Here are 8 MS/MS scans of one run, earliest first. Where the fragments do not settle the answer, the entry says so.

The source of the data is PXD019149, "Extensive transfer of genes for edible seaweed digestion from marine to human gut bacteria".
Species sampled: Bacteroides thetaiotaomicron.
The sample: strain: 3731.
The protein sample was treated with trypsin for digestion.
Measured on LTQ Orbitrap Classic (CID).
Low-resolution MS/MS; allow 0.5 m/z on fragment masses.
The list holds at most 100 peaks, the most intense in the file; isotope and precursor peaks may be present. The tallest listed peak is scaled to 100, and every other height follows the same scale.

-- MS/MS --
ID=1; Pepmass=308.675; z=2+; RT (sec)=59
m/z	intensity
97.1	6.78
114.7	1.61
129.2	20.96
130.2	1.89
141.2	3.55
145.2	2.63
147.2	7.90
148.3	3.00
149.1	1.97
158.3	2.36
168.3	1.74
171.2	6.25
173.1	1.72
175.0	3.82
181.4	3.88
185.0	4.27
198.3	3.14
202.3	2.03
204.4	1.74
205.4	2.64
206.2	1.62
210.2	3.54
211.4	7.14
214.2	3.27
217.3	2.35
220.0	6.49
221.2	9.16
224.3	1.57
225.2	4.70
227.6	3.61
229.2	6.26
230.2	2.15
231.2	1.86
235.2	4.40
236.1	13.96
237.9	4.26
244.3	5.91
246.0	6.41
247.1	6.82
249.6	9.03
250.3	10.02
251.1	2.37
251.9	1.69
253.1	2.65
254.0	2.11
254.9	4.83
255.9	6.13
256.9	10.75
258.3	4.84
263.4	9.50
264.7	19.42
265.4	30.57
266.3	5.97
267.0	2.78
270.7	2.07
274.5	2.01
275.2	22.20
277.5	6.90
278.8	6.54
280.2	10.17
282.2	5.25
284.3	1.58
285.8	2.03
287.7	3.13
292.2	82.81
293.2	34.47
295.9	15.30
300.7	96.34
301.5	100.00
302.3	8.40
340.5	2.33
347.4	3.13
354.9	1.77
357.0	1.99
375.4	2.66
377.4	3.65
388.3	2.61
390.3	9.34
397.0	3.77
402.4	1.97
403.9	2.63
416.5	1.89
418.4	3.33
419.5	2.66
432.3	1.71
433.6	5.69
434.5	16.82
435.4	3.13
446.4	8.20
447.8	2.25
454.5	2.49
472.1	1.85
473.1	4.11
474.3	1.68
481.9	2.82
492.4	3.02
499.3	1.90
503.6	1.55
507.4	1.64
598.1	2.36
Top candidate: no confident match

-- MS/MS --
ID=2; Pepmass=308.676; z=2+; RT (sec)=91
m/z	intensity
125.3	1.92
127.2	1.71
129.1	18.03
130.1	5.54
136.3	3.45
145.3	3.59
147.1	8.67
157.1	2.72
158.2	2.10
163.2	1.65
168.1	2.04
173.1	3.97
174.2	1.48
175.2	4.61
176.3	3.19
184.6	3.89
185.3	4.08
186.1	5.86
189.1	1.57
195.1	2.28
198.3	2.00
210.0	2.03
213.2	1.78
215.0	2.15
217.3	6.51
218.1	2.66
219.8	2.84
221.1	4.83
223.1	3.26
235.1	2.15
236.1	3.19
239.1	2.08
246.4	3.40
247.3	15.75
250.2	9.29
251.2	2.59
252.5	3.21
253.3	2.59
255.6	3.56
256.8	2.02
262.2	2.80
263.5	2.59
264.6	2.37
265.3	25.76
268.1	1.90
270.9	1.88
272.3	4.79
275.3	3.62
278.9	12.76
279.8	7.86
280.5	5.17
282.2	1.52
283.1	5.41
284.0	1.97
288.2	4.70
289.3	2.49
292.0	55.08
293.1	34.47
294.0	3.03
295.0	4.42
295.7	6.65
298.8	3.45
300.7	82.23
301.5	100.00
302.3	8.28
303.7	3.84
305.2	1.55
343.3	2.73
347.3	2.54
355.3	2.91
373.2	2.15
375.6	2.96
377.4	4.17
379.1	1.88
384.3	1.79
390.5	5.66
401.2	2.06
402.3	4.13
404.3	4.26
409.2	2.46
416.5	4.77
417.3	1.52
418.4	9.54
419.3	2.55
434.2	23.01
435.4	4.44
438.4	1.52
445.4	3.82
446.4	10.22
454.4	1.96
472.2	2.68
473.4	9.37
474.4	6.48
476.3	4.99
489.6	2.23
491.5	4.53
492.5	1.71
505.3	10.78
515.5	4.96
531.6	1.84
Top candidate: unassigned

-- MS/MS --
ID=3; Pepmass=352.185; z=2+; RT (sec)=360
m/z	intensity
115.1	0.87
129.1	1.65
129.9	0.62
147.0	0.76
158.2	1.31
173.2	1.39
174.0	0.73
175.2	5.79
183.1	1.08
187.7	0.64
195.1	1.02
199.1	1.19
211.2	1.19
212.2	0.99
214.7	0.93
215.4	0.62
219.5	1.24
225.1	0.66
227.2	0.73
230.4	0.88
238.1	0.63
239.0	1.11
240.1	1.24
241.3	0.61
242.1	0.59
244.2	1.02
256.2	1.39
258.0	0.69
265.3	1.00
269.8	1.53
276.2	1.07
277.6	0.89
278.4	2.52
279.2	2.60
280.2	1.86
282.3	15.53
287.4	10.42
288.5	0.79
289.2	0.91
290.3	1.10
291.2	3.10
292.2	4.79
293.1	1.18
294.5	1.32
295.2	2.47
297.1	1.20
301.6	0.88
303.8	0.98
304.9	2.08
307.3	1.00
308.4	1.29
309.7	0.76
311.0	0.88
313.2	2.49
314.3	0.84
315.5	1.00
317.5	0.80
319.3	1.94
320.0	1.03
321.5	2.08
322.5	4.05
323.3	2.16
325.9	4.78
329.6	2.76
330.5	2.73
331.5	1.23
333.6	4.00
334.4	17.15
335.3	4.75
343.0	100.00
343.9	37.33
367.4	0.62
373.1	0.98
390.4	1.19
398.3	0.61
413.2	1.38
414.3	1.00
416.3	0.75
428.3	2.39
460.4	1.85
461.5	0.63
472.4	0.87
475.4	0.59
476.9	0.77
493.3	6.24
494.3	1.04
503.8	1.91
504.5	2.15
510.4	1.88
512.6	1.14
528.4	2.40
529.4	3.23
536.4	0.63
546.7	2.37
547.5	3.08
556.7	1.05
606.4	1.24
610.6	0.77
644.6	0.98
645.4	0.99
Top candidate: none found

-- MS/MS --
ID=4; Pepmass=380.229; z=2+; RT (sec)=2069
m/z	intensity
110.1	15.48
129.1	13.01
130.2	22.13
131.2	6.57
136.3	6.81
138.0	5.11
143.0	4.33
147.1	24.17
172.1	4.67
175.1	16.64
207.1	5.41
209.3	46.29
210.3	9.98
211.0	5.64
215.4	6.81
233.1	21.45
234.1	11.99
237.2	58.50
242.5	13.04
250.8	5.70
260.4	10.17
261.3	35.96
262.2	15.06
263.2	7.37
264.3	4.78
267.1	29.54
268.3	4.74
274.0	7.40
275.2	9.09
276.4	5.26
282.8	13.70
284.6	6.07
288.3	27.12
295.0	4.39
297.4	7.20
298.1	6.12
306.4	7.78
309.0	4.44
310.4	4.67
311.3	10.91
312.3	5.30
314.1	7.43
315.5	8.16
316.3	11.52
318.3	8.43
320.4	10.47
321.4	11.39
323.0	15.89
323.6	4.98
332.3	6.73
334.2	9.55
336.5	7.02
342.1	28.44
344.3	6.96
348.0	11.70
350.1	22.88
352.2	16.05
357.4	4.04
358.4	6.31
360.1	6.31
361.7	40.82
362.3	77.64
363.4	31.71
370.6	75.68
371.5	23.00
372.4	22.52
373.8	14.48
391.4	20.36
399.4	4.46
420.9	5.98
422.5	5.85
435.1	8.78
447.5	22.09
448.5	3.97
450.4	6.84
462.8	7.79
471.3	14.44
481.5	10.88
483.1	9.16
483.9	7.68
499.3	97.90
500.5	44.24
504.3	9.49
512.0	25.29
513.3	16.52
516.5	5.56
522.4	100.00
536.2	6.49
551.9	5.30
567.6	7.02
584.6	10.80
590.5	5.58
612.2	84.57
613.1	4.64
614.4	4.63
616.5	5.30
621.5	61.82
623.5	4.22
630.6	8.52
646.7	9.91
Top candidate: unknown

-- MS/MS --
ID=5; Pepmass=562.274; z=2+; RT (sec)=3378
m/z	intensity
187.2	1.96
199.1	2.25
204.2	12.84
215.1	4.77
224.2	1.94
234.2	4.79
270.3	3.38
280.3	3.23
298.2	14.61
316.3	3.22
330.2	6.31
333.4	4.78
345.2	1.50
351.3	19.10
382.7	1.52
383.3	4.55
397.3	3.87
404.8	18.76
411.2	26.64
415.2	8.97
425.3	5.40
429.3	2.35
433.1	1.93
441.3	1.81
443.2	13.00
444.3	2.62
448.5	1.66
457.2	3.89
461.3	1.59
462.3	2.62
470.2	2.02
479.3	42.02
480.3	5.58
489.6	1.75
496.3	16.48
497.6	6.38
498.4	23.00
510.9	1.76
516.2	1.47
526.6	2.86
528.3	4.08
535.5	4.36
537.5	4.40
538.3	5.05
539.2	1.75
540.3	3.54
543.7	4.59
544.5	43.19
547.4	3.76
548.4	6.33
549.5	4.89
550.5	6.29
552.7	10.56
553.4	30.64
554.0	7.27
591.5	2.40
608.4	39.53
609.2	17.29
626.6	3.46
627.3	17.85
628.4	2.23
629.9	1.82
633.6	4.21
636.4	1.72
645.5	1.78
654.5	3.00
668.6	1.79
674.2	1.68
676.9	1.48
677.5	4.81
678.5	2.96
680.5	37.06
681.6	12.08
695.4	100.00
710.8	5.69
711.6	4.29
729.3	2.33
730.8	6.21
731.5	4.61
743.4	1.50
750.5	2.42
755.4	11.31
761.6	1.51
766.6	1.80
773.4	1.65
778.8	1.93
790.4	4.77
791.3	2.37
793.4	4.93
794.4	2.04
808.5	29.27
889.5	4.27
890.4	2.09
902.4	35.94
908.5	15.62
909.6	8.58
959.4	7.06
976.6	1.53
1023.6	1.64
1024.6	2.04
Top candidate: EWLSEQFGK [confident, 99%]
Mods: none
Theoretical neutral mass: 1122.5346 Da
Cleavages seen: 6 of 8
Peak labels: 204.2 is y2, 298.2 is b2-H2O, 316.3 is b2, 351.3 is y3, 404.8 is y7++, 411.2 is b3-H2O, 429.3 is b3, 462.3 is y4-NH3, 479.3 is y4, 480.3 is y4 isotope, 553.4 is precursor-H2O++, 608.4 is y5, 609.2 is y5 isotope, 627.3 is b5-H2O, 628.4 is b5-H2O isotope, 695.4 is y6, 755.4 is b6-H2O, 773.4 is b6, 808.5 is y7, 902.4 is b7-H2O, 959.4 is b8-H2O

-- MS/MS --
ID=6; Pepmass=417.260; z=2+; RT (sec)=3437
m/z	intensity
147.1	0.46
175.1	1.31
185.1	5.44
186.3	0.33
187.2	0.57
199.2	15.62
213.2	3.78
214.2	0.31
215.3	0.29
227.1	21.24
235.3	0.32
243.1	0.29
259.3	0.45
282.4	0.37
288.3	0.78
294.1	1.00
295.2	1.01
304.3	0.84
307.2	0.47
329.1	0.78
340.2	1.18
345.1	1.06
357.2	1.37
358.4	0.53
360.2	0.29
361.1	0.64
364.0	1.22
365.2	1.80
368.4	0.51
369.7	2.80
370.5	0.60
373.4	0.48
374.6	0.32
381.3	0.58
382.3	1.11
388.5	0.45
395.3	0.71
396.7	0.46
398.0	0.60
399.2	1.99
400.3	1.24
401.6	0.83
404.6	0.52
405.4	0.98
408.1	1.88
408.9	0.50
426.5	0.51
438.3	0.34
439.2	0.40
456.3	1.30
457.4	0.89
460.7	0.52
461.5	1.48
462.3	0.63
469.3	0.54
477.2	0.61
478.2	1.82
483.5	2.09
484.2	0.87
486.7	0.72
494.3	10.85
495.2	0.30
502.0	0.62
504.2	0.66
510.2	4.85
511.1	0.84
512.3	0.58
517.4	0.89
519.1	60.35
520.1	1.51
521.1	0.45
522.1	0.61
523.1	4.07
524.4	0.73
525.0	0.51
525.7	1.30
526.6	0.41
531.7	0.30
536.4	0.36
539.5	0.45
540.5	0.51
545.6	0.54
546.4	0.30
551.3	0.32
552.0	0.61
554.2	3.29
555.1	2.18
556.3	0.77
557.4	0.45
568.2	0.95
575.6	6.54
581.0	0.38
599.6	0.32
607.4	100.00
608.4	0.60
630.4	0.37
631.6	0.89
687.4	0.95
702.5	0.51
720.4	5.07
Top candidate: LLIEAFK [probable, 85%]
Mods: none
Theoretical neutral mass: 832.5058 Da
Cleavages seen: 3 of 6
Peak labels: 199.2 is a2, 227.1 is b2, 494.3 is y4, 495.2 is y4 isotope, 607.4 is y5, 608.4 is y5 isotope, 720.4 is y6

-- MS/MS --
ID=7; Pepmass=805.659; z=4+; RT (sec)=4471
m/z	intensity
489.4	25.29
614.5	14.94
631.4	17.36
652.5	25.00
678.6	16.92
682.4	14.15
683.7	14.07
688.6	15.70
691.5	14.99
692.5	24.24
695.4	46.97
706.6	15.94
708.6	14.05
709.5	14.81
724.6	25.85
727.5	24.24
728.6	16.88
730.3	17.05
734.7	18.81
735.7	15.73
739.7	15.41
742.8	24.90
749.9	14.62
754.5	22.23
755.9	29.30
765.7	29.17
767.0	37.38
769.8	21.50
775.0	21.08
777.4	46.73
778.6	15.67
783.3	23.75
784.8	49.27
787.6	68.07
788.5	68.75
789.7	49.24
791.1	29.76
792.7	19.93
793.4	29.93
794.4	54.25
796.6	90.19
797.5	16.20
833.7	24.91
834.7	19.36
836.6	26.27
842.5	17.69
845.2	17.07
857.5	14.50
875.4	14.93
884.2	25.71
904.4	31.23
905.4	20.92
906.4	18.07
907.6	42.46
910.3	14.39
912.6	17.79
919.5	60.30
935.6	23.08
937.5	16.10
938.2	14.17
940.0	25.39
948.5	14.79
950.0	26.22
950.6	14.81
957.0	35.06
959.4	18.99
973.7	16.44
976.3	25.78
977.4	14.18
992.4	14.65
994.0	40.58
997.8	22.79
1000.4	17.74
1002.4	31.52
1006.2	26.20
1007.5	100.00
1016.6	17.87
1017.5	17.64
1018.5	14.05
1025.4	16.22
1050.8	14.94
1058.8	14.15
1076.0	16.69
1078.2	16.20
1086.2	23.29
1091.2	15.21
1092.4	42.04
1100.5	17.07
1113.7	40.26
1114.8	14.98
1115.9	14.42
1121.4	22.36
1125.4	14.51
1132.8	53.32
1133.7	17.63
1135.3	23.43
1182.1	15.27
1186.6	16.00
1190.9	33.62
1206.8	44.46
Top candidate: KADDALLLDNSNLSIEQQKEWLSEQFGK [probable, 90%]
Mods: none
Theoretical neutral mass: 3218.6095 Da
Cleavages seen: 9 of 27
Peak labels: 692.5 is b13++, 695.4 is y6, 727.5 is b7, 792.7 is b15++, 794.4 is y20+++, 875.4 is y14++, 937.5 is b9-H2O, 1076.0 is y18++, 1113.7 is b20++, 1190.9 is y20++, 1206.8 is b21++

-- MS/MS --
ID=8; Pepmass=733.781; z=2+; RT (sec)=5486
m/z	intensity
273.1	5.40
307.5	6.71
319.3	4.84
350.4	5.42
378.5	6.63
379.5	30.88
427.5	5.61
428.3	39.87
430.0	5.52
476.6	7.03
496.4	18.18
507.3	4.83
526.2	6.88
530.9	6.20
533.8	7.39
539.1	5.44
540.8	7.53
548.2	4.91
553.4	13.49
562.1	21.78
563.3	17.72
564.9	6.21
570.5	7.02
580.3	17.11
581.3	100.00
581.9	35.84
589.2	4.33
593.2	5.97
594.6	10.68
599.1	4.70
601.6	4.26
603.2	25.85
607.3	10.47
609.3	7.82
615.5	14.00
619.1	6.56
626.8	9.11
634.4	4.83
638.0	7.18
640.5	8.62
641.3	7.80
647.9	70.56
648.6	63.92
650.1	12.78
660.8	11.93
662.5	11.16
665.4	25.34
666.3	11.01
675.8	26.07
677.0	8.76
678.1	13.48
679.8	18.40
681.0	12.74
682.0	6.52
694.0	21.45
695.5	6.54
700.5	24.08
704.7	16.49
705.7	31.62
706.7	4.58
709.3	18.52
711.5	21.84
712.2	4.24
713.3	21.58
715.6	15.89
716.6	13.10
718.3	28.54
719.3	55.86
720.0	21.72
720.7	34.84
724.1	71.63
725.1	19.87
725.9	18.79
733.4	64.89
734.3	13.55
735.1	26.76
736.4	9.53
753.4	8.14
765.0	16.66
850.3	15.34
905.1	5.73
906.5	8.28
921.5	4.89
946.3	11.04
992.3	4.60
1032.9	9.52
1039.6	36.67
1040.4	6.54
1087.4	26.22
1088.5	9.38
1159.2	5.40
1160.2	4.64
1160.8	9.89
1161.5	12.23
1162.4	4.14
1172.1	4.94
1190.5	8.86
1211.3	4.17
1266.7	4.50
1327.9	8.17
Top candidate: no confident match